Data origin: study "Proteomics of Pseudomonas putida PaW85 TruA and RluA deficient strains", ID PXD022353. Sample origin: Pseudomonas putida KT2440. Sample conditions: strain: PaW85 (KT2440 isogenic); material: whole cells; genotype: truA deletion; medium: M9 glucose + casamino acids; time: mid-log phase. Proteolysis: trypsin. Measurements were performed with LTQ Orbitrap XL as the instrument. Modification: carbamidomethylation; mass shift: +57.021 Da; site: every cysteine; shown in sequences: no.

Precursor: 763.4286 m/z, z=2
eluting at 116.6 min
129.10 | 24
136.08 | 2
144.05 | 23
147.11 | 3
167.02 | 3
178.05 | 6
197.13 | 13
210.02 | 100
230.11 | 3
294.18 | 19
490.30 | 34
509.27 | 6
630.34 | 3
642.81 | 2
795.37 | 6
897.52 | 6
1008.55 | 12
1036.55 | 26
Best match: RYPNTYKIPVFK [very likely, 90%]
Chemical formula: C74H112N18O17 | Calculated mass: 1524.8453 Da | Bond coverage: 4 of 11 | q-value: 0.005 | Observed mass: 1524.843 Da | Residues whose order the peaks leave open: R1-Y6, K7-I8, P9-V10
Fragment matches: 147.11 [y1], 294.18 [y2], 490.30 [y4], 795.37 [b6], 1036.55 [b8], 129.10 [y1-H2O], 136.08 [imm. Y]